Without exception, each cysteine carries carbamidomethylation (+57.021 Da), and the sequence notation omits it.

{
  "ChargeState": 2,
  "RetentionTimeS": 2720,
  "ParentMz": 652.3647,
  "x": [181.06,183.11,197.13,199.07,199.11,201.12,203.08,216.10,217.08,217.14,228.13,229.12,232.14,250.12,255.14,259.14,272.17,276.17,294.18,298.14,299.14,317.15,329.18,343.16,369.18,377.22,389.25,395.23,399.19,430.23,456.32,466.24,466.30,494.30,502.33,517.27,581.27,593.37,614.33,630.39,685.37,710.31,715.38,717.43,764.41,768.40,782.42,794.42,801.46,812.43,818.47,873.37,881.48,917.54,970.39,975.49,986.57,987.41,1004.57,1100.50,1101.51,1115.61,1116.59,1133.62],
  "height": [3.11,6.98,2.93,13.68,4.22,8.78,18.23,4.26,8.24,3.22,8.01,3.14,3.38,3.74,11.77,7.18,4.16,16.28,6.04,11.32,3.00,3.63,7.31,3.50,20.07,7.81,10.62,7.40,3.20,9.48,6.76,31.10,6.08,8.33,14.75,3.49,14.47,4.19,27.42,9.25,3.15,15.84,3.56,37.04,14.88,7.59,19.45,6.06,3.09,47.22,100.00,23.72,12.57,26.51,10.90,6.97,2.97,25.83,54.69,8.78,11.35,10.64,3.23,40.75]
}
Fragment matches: internal-VT-H2O 183.11, internal-ES-H2O 199.07, internal-VT 201.12, internal-SQ 216.10, internal-ES 217.08, internal-VE 229.12, y(2)-NH3 259.14, y(2) 276.17, internal-TSQ-H2O 299.14, internal-TSQ 317.15, internal-SQL 329.18, b(4)-H2O 369.18, y(3) 389.25, internal-TSQL 430.23, y(4) 502.33, y(5) 630.39, y(6) 717.43, y(7) 818.47, y(8) 917.54, y(9) 1004.57, y(10)-H2O 1115.61, y(10)-NH3 1116.59, y(10) 1133.62
Call: AVESVTSQLLTR - firm, 99%
PTMs: none
Calculated mass: 1302.7143 Da
Error: +0.4 ppm
Explained intensity: 50%
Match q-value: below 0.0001
Protein: Small ribosomal subunit protein uS10 (LMXM_28_1010, E9AZR7)
Residues: 28-39
Measured neutral mass: 1302.715 Da
Order taken from the database: A1-V2, T11-R12
Apparently also in the isolation window: AMINYEDSFGR/2 at m/z 651.79, with b(2) 203.08, y(2) 232.14, y(4) 466.24, y(5) 581.27, y(6) 710.31, y(7) 873.37, y(9) 1100.50

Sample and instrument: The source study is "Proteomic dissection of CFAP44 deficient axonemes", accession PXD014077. The sample derives from Leishmania mexicana MHOM/GT/2001/U1103. Recorded for this sample: strain: MHOM/GT/2001/U1103 Cas9 T7; material: flagellar skeletons (axonemes) of promastigotes; genotype: parental (Cas9 T7); extract: detergent- and salt-insoluble flagellar skeleton fraction. Protease used: trypsin. Mass spectrometer: Q Exactive. Fragmentation method: HCD.